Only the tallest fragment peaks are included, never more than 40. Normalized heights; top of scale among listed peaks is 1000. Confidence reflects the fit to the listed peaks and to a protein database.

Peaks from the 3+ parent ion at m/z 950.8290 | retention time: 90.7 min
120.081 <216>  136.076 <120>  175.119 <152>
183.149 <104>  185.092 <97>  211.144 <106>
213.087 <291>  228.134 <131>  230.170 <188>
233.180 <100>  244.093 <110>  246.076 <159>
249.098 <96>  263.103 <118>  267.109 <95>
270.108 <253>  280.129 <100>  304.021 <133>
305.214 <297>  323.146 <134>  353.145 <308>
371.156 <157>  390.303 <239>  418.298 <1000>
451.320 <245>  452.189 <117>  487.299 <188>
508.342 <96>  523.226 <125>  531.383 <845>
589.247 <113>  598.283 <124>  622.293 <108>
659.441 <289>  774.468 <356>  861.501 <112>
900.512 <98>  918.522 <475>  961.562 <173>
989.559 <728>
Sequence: [TMTpro]-LLQDSGAPDGTLNIIHGQHEAVNF
Confidence: good, 90%
Molecular formula: C119[13C]7H197N33[15N]2O40; Monoisotopic mass: 2849.4633 Da; Error: +0.7 ppm; Intensity explained: 75%; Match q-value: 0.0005; From protein: Methylmalonate-semialdehyde/malonate-semialdehyde dehydrogenase [acylating], mitochondrial (Aldh6a1, Q02253); Position in protein: 224-247; Precursor neutral mass: 2849.465 Da; Termini: one end was not made by the enzyme
Fragment ions:
  280.129 y2
  418.298 b1
  531.383 b2
  659.441 b3
  774.468 b4
  861.501 b5
  918.522 b6
  989.559 b7
  263.103 y2-NH3
  900.512 b6-H2O
  390.303 a1
  961.562 a7
  185.092 internal PD-CO
  213.087 internal PD
  228.134 internal LN
  244.093 internal QD
  249.098 internal HE-H2O
  267.109 internal HE
  270.108 internal PDG
  323.146 internal HGQ
  371.156 internal PDGT
  452.189 internal GQHE
  598.283 internal PDGTLN
  120.081 imm F
  305.214 tag ion

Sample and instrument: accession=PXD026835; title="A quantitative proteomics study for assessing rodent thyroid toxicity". The analysed material came from Rattus norvegicus. Experimental condition: strain: Wistar (RjHan:WI), male; material: liver; fraction: 2. Proteolytic enzyme: trypsin. Fragmentation was carried out by HCD, with Q Exactive HF as the instrument.